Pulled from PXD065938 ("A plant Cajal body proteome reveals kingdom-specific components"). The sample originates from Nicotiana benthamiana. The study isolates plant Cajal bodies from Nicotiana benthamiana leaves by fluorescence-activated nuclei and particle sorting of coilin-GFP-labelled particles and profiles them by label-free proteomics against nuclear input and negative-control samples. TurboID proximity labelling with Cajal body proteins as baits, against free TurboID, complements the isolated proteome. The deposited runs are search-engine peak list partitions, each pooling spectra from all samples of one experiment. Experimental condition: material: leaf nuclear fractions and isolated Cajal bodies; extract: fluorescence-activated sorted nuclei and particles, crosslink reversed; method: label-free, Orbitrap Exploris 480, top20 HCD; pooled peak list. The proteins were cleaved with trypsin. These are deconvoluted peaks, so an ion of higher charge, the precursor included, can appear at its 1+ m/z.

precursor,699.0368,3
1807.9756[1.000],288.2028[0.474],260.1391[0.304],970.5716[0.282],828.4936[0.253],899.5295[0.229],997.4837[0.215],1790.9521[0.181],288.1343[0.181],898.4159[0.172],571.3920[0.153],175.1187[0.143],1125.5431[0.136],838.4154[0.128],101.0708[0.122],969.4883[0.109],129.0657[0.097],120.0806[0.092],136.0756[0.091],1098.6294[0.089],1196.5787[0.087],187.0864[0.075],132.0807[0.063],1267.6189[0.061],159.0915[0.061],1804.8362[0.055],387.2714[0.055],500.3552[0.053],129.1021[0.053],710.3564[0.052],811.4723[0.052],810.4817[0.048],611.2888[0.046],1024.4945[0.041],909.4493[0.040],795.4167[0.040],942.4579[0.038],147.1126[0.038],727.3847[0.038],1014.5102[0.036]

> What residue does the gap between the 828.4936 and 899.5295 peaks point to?
Gap of 71.0359 observed, consistent with residue mass 71.0371 for alanine (A).

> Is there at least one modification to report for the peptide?
No.

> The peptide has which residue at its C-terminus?
The residue is arginine (R).

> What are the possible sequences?
TWGGRPENVQAAQEALLVR
Match probability: 99%
Other candidates: none in contention

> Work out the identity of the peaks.
101.0708 imm Q; 159.0915 imm W; 175.1187 y1; 260.1391 a2; 288.1343 b2; 387.2714 y3; 500.3552 y4; 571.3920 y5; 810.4817 y7-H2O; 811.4723 y7-NH3; 828.4936 y7; 898.4159 b8; 899.5295 y8; 969.4883 a9; 970.5716 y9; 997.4837 b9; 1098.6294 y10; 1125.5431 b10; 1196.5787 b11; 1267.6189 b12; 1790.9521 y17-NH3; 1807.9756 y17

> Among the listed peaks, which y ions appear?
y1, y3, y4, y5, y7, y8, y9, y10 and y17.

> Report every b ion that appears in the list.
b2, b8, b9, b10, b11 and b12.

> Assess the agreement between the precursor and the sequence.
-4.0 ppm, based on a calculated m/z of 699.0396.